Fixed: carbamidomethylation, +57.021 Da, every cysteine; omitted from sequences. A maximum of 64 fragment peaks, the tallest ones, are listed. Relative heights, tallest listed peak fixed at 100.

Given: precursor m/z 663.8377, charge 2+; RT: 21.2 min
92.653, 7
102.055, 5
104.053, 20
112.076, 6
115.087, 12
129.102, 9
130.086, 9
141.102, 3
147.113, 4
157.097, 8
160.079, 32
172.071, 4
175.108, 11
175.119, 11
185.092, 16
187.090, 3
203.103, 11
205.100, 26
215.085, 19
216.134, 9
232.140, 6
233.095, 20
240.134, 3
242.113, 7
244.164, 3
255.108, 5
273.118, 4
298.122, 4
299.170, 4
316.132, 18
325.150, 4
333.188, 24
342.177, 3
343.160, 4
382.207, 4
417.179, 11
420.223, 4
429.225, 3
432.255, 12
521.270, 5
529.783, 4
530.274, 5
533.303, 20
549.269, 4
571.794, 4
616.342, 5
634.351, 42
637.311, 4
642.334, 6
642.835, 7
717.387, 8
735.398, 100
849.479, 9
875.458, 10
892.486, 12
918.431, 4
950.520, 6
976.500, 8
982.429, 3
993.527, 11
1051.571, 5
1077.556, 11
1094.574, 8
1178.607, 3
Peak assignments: 175.119 y1 +R | 232.140 y2 +G | 333.188 y3 +T | 432.255 y4 +V | 533.303 y5 +T | 634.351 y6 +T | 735.398 y7 +T | 892.486 y8 +R[Deamidated] | 993.527 y9 +T | 1094.574 y10 +T | 233.095 b2 +MT | 616.342 y6-H2O | 717.387 y7-H2O | 875.458 y8-NH3 | 976.500 y9-NH3 | 1077.556 y10-NH3 | 1178.607 y11-NH3 | 215.085 b2-H2O | 316.132 b3-H2O | 417.179 b4-H2O | 205.100 a2 | 175.108 internal TT-CO | 185.092 internal TT-H2O | 203.103 internal TT | 104.053 imm(M)
Putative peptide: MTTTR[Deamidated]TTTVTGR
Match confidence: probable, 90%
PTMs: citrullination on R5; Chemical formula: C52H95N17O21S; Monoisotopic mass: 1325.6609 Da; Explained intensity: 66%; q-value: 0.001; Protein match: Desmoplakin b (LOC115591463, A0A671W225); Protein's organism: Sparus aurata; Measured neutral mass: 1325.661 Da

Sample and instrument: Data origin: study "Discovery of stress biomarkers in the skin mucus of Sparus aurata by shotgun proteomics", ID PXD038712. Source organism: Sparus aurata. Digest: trypsin. Which instrument? Q Exactive.